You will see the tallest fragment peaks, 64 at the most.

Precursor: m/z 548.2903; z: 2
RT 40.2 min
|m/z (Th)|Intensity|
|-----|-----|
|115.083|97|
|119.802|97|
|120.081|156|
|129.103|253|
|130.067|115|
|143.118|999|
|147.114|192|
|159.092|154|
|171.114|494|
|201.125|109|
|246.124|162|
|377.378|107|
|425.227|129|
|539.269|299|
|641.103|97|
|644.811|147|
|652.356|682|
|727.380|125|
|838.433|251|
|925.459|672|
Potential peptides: {"GLSWLNFMK": 0.99}
Calculated mass: 1094.5583 Da
Precursor error: +7.1 ppm
Backbone bonds with an ion: 6 of 8
From protein: Helicase SWF/SNF-related protein (DEACI_1878, A0A8S0Y2V0)
Protein's organism: Acididesulfobacillus acetoxydans
Neutral mass: 1094.566 Da
Order taken from the database: G1-L2, F7-M8
Peak annotations: 120.081 imm(F), 129.103 y1-18, 143.118 a2, 147.114 y1, 159.092 imm(W), 171.114 b2, 201.125 LS internal, 425.227 y3, 539.269 y4, 652.356 y5, 838.433 y6, 925.459 y7

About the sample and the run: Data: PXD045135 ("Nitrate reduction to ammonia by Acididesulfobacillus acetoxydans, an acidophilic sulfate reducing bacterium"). Species sampled: Acididesulfobacillus acetoxydans. Digestion of the proteins employed trypsin. MS instrument: Orbitrap Exploris 480 | fragmentation: HCD.